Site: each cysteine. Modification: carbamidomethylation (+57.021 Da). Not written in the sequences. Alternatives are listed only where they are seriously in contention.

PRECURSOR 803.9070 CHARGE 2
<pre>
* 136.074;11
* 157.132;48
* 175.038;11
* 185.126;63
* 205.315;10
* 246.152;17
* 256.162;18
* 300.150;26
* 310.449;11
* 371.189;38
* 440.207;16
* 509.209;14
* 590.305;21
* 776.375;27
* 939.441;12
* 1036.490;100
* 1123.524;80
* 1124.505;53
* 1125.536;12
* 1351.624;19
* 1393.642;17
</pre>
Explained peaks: 246.152 y2 +AR; 776.375 y7; 939.441 y8 +Y; 1036.490 y9 +P; 1123.524 y10 +S; 1351.624 y12 +DI; 185.126 b2 +AL; 256.162 b3 +A; 371.189 b4 +D; 157.132 a2; 300.150 int(LAD); 136.074 Imm-Y
First choice: ALADISPYTTAQEAR
Reliability: almost certain, 99%
Runners-up: nothing close
Monoisotopic mass: 1605.7999 Da; Precursor mass error: -0.3 ppm; Explained intensity: 73%; Bonds covered: 8 of 14; Observed mass: 1605.799 Da; Order not fixed by the main ion series: A1-L2, T9-E13, A14-R15

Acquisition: Sampled organism(s): Arabidopsis thaliana. Peptides were produced with trypsin as the protease. Recorded with HCD fragmentation (instrument: Orbitrap Exploris 480).